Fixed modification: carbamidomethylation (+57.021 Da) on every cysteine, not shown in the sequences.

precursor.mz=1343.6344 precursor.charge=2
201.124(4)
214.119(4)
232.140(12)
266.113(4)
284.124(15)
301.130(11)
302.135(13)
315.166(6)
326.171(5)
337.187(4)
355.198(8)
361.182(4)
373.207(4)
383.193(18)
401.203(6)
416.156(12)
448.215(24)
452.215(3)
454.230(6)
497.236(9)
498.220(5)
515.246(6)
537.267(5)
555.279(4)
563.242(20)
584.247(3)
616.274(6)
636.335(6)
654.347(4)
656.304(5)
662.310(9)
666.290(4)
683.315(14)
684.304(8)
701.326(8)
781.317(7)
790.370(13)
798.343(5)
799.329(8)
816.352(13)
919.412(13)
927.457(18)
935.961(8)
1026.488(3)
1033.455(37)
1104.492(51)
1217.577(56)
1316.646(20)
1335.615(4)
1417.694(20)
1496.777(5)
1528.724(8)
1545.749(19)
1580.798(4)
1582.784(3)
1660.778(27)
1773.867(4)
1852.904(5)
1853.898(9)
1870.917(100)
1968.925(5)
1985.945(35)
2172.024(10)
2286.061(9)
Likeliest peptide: EATVNWDPIDQTVLANEQVDSEGR, very strong
Modified residues: none
Formula: C113H176N32O44
Monoisotopic mass: 2685.2518 Da
Error: +0.9 ppm
Explained intensity: 91%
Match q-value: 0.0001
Source protein: Leucine--tRNA ligase (leuS, P73274)
Protein positions: 153-176
Protein's organism: Synechocystis sp.
Residues the ladder does not order: E1-T3, G23-R24
Peak assignments:
  201.12 internal-TV
  214.12 internal-VN
  232.14 y2
  284.12 b3-H2O
  301.13 internal-NW
  302.14 b3
  315.17 internal-TVN
  326.17 internal-DPI
  361.18 y3
  373.21 a4
  383.19 b4-H2O
  401.20 b4
  416.16 internal-NWD
  448.22 y4
  454.23 internal-PIDQ
  497.24 b5-H2O
  498.22 b5-NH3
  515.25 b5
  555.28 internal-PIDQT
  563.24 y5
  654.35 internal-PIDQTV
  662.31 y6
  683.32 b6-H2O
  684.30 b6-NH3
  701.33 b6
  790.37 y7
  798.34 b7-H2O
  799.33 b7-NH3
  816.35 b7
  919.41 y8
  927.46 y17-NH3++
  935.96 y17++
  1026.49 b9
  1033.46 y9
  1104.49 y10
  1217.58 y11
  1316.65 y12
  1417.69 y13
  1528.72 y14-NH3
  1545.75 y14
  1582.78 b14
  1660.78 y15
  1773.87 y16
  1852.90 y17-H2O
  1853.90 y17-NH3
  1870.92 y17
  1968.93 y18-NH3
  1985.95 y18
  2172.02 y19
  2286.06 y20

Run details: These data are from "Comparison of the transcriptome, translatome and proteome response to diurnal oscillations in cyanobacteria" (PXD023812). Material from Synechocystis sp. PCC 6803 substr. GT-I was analysed. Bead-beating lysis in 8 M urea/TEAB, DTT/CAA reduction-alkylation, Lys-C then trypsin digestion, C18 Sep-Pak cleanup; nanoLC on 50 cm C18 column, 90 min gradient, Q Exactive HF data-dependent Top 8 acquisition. Sample details: strain: PCC 6803 substrain GT-I; material: cells; medium: BG-11; setting: turbidostat photobioreactor, artificial day-night light regime, 7% CO2. Protease for the digest: trypsin. Acquisition: HCD on Q Exactive HF.